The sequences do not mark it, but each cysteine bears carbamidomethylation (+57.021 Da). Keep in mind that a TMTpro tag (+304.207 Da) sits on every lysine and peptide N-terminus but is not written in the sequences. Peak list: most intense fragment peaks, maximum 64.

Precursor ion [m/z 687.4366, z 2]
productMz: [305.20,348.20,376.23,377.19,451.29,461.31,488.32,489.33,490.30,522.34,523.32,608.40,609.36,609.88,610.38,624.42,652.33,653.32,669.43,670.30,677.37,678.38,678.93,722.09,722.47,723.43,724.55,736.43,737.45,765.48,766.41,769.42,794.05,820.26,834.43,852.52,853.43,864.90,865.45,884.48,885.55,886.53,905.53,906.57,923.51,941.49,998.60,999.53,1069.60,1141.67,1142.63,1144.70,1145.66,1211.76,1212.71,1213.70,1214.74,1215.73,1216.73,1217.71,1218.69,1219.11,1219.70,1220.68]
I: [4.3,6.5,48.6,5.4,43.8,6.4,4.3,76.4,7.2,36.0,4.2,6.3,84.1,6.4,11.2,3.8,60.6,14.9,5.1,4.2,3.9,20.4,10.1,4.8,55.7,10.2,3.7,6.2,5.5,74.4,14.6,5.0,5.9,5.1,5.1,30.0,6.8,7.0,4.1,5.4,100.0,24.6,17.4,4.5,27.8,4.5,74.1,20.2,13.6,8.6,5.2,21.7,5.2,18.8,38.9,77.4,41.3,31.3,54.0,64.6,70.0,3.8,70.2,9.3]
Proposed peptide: AIYLSAK
Certainty: 99%
Elemental formula: C52[13C]14H110N10[15N]4O16
Monoisotopic mass: 1372.8575 Da
Precursor mass error: +0.8 ppm
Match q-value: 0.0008
Precursor neutral mass: 1372.859 Da
Assigned peaks:
348.20  a1
376.23  b1
377.19  b1+i
451.29  y1
461.31  a2
489.33  b2
490.30  b2+i
522.34  y2
523.32  y2+i
609.36  y3
624.42  a3
652.33  b3
653.32  b3+i
678.38  precursor-H2O^2
722.47  y4
723.43  y4+i
765.48  b4
766.41  b4+i
834.43  b5-H2O
852.52  b5
853.43  b5+i
885.55  y5
886.53  y5+i
905.53  b6-H2O
906.57  b6-H2O+i
923.51  b6
998.60  y6
999.53  y6+i

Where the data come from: Taxon: Macaca mulatta. Sample conditions: run type: fraction series; material: seminal fluid; mixed conditions: pre-THC, moderate THC, heavy THC and post-discontinuation samples plus pooled reference. Peptides were produced with trypsin as the protease. Instrument = Orbitrap Fusion. The fragment scans are low resolution (about ±0.5 m/z).